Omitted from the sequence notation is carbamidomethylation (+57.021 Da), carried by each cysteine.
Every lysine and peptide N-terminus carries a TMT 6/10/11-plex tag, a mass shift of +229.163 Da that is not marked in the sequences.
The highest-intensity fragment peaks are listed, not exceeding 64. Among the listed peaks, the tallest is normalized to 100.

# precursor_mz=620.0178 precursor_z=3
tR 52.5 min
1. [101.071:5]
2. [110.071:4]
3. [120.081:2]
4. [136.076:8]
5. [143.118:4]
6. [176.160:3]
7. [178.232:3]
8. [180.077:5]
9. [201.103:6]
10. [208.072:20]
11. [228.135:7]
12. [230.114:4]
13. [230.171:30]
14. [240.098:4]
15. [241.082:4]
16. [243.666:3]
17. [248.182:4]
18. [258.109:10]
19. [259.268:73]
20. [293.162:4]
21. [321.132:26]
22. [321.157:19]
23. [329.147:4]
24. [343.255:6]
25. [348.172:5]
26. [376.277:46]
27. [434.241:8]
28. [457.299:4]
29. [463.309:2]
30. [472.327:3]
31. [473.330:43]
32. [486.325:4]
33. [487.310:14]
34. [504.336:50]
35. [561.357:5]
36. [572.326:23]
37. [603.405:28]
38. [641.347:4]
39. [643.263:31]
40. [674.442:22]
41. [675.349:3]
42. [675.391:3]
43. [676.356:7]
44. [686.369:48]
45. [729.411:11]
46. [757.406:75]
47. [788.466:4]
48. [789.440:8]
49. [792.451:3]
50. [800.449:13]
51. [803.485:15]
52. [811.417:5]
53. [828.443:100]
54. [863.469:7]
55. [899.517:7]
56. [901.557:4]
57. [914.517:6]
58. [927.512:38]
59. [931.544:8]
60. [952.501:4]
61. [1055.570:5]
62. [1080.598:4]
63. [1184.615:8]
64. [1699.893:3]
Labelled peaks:
- 376.277: y1+
- 504.336: y2+
- 603.405: y3+
- 674.442: y4+
- 803.485: y5+
- 931.544: y6+
- 343.255: b1+
- 457.299: b2+
- 572.326: b3+
- 686.369: b4+
- 757.406: b5+
- 828.443: b6+
- 927.512: b7+
- 1055.570: b8+
- 1184.615: b9+
- 486.325: y2-H2O+
- 487.310: y2-NH3+
- 914.517: y6-NH3+
- 811.417: b6-NH3+
- 729.411: a5+
- 800.449: a6+
- 899.517: a7+
- 228.135: VQ internal
- 230.114: QE-CO internal
- 240.098: QE-H2O internal
- 258.109: QE internal
- 329.147: QEA internal
- 101.071: imm(Q)
- 230.171: whole tag
Call: LNDNAAVQEAVQK [firm]
Modifications: only the fixed ones; Chemical formula: C74[13C]8H138N20[15N]2O26; Calculated mass: 1857.0362 Da; Precursor mass error: -2.5 ppm; Share of listed intensity explained: 64%; Backbone bonds with an ion: 12 of 12; Protein: Foldase protein PrsA (prsA, P24327); Protein positions: 245-257; Organism: Bacillus subtilis; Precursor neutral mass: 1857.032 Da

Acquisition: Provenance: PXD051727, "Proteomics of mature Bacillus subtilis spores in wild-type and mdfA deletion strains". The sample analysed here came from Bacillus subtilis PY79. The sample: strain: PY79; material: mature spores; extract: high pH reversed-phase peptide fraction; fraction: 3. The protease here was trypsin. Measured on Orbitrap Fusion.